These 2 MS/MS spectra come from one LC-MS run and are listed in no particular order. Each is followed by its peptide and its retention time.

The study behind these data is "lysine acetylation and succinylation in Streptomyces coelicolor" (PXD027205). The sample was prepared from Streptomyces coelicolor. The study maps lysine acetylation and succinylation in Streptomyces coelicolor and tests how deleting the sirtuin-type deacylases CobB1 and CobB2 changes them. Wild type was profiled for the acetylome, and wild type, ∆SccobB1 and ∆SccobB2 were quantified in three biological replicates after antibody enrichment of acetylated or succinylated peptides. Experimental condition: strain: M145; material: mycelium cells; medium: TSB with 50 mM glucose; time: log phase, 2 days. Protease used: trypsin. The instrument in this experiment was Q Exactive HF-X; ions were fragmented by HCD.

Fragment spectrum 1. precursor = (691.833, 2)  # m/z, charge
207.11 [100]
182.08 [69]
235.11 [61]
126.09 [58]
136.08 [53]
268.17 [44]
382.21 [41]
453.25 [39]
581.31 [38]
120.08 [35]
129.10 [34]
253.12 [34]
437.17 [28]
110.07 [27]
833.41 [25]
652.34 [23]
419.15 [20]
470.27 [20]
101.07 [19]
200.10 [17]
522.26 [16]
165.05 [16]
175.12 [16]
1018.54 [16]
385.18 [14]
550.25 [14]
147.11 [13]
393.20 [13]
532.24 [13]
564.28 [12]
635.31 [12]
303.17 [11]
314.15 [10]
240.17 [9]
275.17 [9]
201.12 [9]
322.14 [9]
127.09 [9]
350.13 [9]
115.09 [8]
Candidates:
1. SFSDLPK[Acetyl]NAQAY: 0.99
Matched peaks: 101.07 = imm Q, 120.08 = imm F, 126.09 = imm K(ac)-NH3, 136.08 = imm Y, 182.08 = y1, 200.10 = int. AQ, 207.11 = a2, 235.11 = b2, 240.17 = int. PK[Acetyl]-CO, 253.12 = y2, 268.17 = int. PK[Acetyl], 314.15 = int. NAQ, 322.14 = b3, 350.13 = int. FSD, 382.21 = int. PK[Acetyl]N, 419.15 = b4-H2O, 437.17 = b4, 453.25 = int. PK[Acetyl]NA, 522.26 = y9-H2O++, 532.24 = b5-H2O, 550.25 = b5, 581.31 = int. PK[Acetyl]NAQ, 652.34 = int. PK[Acetyl]NAQA, 833.41 = y7
Eluted at 23.8 min

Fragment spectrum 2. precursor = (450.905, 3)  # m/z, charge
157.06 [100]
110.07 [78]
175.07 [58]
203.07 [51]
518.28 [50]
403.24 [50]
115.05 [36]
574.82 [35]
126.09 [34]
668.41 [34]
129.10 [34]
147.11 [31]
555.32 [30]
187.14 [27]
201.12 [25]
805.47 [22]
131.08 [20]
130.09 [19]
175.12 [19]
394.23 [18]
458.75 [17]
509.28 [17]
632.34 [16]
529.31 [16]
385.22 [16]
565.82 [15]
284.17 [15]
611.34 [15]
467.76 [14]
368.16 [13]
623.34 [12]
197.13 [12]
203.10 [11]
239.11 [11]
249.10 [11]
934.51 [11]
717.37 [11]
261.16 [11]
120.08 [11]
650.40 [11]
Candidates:
1. SDLTEHLK[Acetyl]THK: 0.99
Matched peaks: 110.07 = imm H, 126.09 = imm K(ac)-NH3, 129.10 = y1-H2O, 130.09 = y1-NH3, 147.11 = y1, 175.07 = a2, 203.07 = b2, 239.11 = int. TH, 284.17 = y2, 368.16 = int. TEH, 385.22 = y3, 394.23 = y6-H2O++, 403.24 = y6++, 458.75 = y7-H2O++, 467.76 = y7++, 509.28 = y8-H2O++, 518.28 = y8++, 555.32 = y4, 565.82 = y9-H2O++, 574.82 = y9++, 623.34 = y10-H2O++, 632.34 = y10++, 650.40 = y5-H2O, 668.41 = y5, 805.47 = y6, 934.51 = y7
Eluted at 9.2 min